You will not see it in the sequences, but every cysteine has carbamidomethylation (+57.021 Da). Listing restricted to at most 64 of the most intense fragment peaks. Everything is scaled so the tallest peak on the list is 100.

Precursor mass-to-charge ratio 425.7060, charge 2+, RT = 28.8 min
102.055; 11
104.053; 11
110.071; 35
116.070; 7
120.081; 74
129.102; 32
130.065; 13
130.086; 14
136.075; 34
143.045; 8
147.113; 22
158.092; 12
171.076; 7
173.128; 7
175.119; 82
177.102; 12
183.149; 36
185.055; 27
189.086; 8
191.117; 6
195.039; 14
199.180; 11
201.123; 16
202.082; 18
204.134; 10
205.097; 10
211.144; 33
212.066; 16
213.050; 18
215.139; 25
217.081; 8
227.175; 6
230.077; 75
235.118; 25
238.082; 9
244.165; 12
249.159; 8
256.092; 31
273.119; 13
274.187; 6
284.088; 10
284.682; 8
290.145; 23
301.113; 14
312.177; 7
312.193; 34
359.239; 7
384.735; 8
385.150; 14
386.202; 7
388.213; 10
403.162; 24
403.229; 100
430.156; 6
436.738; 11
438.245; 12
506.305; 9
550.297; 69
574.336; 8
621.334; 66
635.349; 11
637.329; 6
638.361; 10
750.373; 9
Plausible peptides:
1) NDAFDLR (leaning, 75%)
2) NDAFLDR (doubtful, 15%)
Measured neutral mass: 849.397 Da
Fragment annotation (best match):
102.055; 11 (unassigned)
104.053; 11 (unassigned)
110.071; 35 (unassigned)
116.070; 7 (unassigned)
120.081; 74 (F immonium)
129.102; 32 (unassigned)
130.065; 13 (unassigned)
130.086; 14 (unassigned)
136.075; 34 (unassigned)
143.045; 8 (unassigned)
147.113; 22 (unassigned)
158.092; 12 (y1-NH3)
171.076; 7 (unassigned)
173.128; 7 (unassigned)
175.119; 82 (y1)
177.102; 12 (unassigned)
183.149; 36 (unassigned)
185.055; 27 (unassigned)
189.086; 8 (unassigned)
191.117; 6 (unassigned)
195.039; 14 (unassigned)
199.180; 11 (unassigned)
201.123; 16 (unassigned)
202.082; 18 (a2)
204.134; 10 (unassigned)
205.097; 10 (unassigned)
211.144; 33 (unassigned)
212.066; 16 (b2-H2O)
213.050; 18 (b2-NH3)
215.139; 25 (unassigned)
217.081; 8 (unassigned)
227.175; 6 (unassigned)
230.077; 75 (b2)
235.118; 25 (unassigned)
238.082; 9 (unassigned)
244.165; 12 (unassigned)
249.159; 8 (unassigned)
256.092; 31 (unassigned)
273.119; 13 (a3)
274.187; 6 (unassigned)
284.088; 10 (b3-NH3)
284.682; 8 (unassigned)
290.145; 23 (unassigned)
301.113; 14 (b3)
312.177; 7 (unassigned)
312.193; 34 (unassigned)
359.239; 7 (unassigned)
384.735; 8 (unassigned)
385.150; 14 (unassigned)
386.202; 7 (y3-NH3)
388.213; 10 (unassigned)
403.162; 24 (unassigned)
403.229; 100 (y3)
430.156; 6 (unassigned)
436.738; 11 (unassigned)
438.245; 12 (unassigned)
506.305; 9 (unassigned)
550.297; 69 (y4)
574.336; 8 (unassigned)
621.334; 66 (y5)
635.349; 11 (unassigned)
637.329; 6 (unassigned)
638.361; 10 (unassigned)
750.373; 9 (unassigned)

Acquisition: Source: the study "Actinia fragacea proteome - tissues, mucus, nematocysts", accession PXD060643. The analysed material came from Actinia fragacea. Recorded for this sample: extract: SDT buffer protein extract, trypsin digest. Enzyme: trypsin. Instrument = Q Exactive HF.